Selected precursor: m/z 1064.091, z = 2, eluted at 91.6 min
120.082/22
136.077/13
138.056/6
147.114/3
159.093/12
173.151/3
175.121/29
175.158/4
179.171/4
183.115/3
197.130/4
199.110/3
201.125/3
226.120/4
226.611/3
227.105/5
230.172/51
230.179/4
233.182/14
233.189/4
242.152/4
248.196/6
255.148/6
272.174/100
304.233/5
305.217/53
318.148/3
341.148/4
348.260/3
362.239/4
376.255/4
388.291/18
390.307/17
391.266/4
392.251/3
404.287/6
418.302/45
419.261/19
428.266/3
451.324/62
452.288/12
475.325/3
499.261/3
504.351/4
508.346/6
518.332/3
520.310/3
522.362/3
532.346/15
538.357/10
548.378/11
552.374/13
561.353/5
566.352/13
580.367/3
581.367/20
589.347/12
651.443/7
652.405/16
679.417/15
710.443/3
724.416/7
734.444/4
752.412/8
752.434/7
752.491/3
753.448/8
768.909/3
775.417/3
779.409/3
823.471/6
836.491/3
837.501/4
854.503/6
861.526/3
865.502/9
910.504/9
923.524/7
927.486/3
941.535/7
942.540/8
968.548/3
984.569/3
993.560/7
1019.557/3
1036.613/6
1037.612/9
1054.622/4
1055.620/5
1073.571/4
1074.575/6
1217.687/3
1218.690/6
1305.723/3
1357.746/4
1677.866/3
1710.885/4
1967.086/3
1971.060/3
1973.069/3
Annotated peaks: 451.32 [y1 +K[TMTpro]] | 566.35 [y2 +D] | 752.43 [y3 +W] | 823.47 [y4 +A] | 910.50 [y5 +S] | 1073.57 [y6 +Y] | 418.30 [b1 +[TMTpro]-L] | 581.37 [b2 +Y] | 652.41 [b3 +A] | 753.45 [b4 +T] | 854.50 [b5 +T] | 941.54 [b6 +S] | 1054.62 [b7 +L] | 1217.69 [b8 +Y] | 836.49 [b5-H2O] | 923.52 [b6-H2O] | 1036.61 [b7-H2O] | 1357.75 [b10-H2O] | 390.31 [a1] | 136.08 [Imm-Y] | 159.09 [Imm-W] | 305.22 [whole tag] | 1055.62 [b7 iso1]
Proposed peptide: [TMTpro]-LYATTSLYSAWDK[TMTpro] - 0.99
Mods: a TMTpro tag on the N-terminus and a TMTpro tag on K13 | Molecular formula: C87[13C]14H153N17[15N]4O28 | Share of listed intensity explained: 35% | Bonds covered: 12 of 12 | Protein: Methanethiol oxidase (Selenbp1, P17563) | Position in protein: 399-411 | Species: Mus musculus | Neutral mass: 2126.167 Da

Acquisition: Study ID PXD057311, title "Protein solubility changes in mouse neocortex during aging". Material from Mus musculus was analysed. Conditions of this sample: run type: fraction series; material: neocortex; fraction: basic pH fraction 30. Proteolytic enzyme: trypsin. The measurements used Orbitrap Exploris 480 as the mass spectrometer and HCD for fragmentation.